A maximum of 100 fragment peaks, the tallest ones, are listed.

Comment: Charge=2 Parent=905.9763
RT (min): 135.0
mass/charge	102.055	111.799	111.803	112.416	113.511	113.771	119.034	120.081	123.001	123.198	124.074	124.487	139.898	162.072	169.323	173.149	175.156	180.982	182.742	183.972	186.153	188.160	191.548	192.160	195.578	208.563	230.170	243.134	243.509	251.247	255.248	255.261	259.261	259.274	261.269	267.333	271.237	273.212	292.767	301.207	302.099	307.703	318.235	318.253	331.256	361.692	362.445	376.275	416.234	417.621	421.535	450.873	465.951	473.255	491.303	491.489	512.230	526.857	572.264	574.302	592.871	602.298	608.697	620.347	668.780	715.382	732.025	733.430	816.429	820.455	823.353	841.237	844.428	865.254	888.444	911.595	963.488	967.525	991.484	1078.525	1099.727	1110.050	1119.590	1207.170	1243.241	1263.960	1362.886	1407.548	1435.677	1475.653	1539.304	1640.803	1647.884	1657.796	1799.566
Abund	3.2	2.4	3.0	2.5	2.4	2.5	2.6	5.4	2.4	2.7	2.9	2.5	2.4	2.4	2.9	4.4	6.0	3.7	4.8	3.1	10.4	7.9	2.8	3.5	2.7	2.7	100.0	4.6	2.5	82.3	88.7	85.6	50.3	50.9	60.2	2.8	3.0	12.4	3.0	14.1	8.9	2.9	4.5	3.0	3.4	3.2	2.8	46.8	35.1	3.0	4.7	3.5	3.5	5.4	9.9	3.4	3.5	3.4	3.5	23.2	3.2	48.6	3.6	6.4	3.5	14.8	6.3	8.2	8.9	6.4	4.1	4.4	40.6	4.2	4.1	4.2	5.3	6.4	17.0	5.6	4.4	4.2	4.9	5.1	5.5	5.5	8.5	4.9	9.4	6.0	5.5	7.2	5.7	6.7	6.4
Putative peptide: (+229.16)-ADGELEFSLEDK(+229.16)
Assignment confidence: confident
Alternatives: none
Matched intensity: 39% | From protein: ZP domain-containing protein (MGAL_10B052630, A0A8B6FDI6) | Protein positions: 281-292 | Specificity: one end was not made by the enzyme | Stretches of unproven order: none
Peak assignments: {"230.170": "intact tag", "602.298": "b4+", "376.275": "y1+", "844.428": "b6+", "416.234": "b2+", "574.302": "a4+", "991.484": "b7+", "715.382": "b5+", "301.207": "b1+", "273.212": "a1+", "491.303": "y2+", "1435.677": "b11+", "302.099": "int(DGE)", "816.429": "a6+", "733.430": "y4+", "820.455": "y5+", "967.525": "y6+", "620.347": "y3+", "1078.525": "b8+", "473.255": "b3+", "120.081": "Imm-F", "102.055": "Imm-E"}

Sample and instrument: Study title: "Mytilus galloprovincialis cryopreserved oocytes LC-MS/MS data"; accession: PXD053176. Taxonomy: Mytilus galloprovincialis. The sample: material: oocytes; multiplexed conditions: seawater control, DMSO 1.5 M, ethylene glycol 1.5 M, each cryoprotectant with flash freezing or monitored slow freezing; fraction: 3. The proteins underwent trypsin digestion. The instrument was LTQ Orbitrap Elite.